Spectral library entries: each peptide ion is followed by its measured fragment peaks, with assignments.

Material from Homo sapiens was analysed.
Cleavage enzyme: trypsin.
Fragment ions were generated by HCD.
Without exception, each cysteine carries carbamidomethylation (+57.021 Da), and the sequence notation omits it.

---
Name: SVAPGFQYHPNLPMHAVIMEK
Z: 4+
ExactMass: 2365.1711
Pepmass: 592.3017
mass_to_charge: [101.071,110.072,114.092,120.081,129.102,130.086,131.071,133.065,133.086,141.102,147.113,155.082,159.113,167.056,169.098,177.113,178.053,187.108,212.103,221.138,239.095,258.145,275.125,276.156,285.010,299.062,302.149,325.186,355.070,373.081,407.195,418.995,430.209,471.218,520.279,528.772,542.300,574.181,619.347,633.279,690.361,690.387,703.686,730.331,747.361,763.253,763.291,827.444,909.433,941.428,958.489,975.637,1007.503,1055.538,1125.551,1130.222,1346.885,1379.713,1488.195,1846.488,1932.471,2037.417,2394.424,2411.541]
intensity: [186,1592,255,350,551,652,212,676,3828,564,632,230,7676,181,194,1415,1355,5293,255,169,1149,1277,206,247,993,1324,340,177,10000,1322,646,342,178,172,220,242,179,1515,251,168,634,833,315,873,181,626,290,274,251,195,186,181,240,1409,245,170,173,177,194,189,197,171,206,184]
ion: ["Q immonium","H immonium",null,"F immonium","y1-H2O","y1-NH3",null,null,null,null,"y1","internal PG","a2",null,"b2-H2O",null,null,"b2","internal PN",null,null,"b3",null,"y2",null,null,"internal PGF","internal PNL",null,null,"y3",null,"internal PGFQ",null,"y4",null,null,null,"y5",null,"y12 2+","y6","y18 3+","internal PGFQYH",null,null,null,"y7",null,null,"y8",null,null,"y9",null,null,null,"y12",null,null,null,null,null,null]
Estimated probability: 99%